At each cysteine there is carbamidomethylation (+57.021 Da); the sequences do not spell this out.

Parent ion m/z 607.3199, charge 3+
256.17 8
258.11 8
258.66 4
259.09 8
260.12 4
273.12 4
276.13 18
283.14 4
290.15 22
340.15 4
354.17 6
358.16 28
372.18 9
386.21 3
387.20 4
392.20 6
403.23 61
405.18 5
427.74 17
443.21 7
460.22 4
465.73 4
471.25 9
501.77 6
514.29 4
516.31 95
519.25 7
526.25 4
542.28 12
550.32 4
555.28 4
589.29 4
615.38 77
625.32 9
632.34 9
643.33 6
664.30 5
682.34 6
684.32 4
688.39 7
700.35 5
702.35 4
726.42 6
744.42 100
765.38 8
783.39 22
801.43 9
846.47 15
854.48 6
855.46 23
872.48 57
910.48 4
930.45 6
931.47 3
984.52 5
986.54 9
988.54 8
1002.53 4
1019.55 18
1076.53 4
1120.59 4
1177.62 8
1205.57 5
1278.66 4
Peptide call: VEELATGTFQEVILDR, probability 99%
PTMs: none; Calculated mass: 1818.9363 Da; Error: +0.8 ppm; Backbone bonds with an ion: 12 of 15; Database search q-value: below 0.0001; Protein: oxoglutarate dehydrogenase (succinyl-transferring) (HNV28_35180, A0A7Y4IQK5); Species: Myxococcus xanthus; Neutral mass: 1818.938 Da; Order taken from the database: V1-E3, D15-R16
Peaks accounted for:
744.42	y6
516.31	y4
615.38	y5
403.23	y3
872.48	y7
358.16	b3
855.46	y7-NH3
290.15	y2
783.39	b8-H2O
1019.55	y8
276.13	internal-FQ
427.74	y7-H2O²⁺
542.28	b5
372.18	internal-EEL
471.25	b4
625.32	b6-H2O
258.11	internal-QE
1177.62	y10
501.77	y8-NH3²⁺
726.42	y6-H2O
682.34	b7-H2O
354.17	internal-EEL-H2O
643.33	b6
854.48	y7-H2O
700.35	b7
405.18	internal-FQE
1205.57	b11
258.66	y4²⁺
273.12	y2-NH3
1278.66	y11
910.48	precursor²⁺
1076.53	b10
1120.59	y9
260.12	internal-TGT
1002.53	y8-NH3
340.15	b3-H2O
386.21	y3-NH3

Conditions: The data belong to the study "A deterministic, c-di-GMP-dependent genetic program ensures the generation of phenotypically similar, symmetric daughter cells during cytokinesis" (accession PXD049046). Sample species: Myxococcus xanthus. Experimental condition: material: cells; treatment: biotin 100 µM and cephalexin 35 µg/ml; time: 4 h; medium: 1% CTT liquid medium; extract: streptavidin enrichment of biotinylated proteins, on-bead tryptic digest. Digestion protease: trypsin. Fragment spectra were generated by HCD and measured on Orbitrap Exploris 480.